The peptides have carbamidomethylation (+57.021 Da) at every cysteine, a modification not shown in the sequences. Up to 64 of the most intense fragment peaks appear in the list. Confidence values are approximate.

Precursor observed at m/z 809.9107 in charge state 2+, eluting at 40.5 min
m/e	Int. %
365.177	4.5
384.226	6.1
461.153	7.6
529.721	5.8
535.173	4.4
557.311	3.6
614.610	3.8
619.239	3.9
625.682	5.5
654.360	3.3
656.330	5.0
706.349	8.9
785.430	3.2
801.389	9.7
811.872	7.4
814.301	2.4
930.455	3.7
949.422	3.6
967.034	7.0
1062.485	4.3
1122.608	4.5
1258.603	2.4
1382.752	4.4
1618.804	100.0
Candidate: EDESLFLIDPERR - 90%
PTMs: none; Monoisotopic mass: 1617.7999 Da; Precursor error: +4.3 ppm; Intensity explained: 60%; Cleavages seen: 3 of 12; From protein: Leucyl/phenylalanyl-tRNA--protein transferase (aat, B8GWN5); Organism: Caulobacter vibrioides; Observed mass: 1617.807 Da
Peak identities:
mz,ion
461.153,b4
557.311,y4
785.430,y6
801.389,precursor-NH3++
1062.485,b9
1618.804,precursor

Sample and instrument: The biological source of the sample is Caulobacter vibrioides NA1000. The digest was prepared with trypsin. These spectra were measured on timsTOF Pro.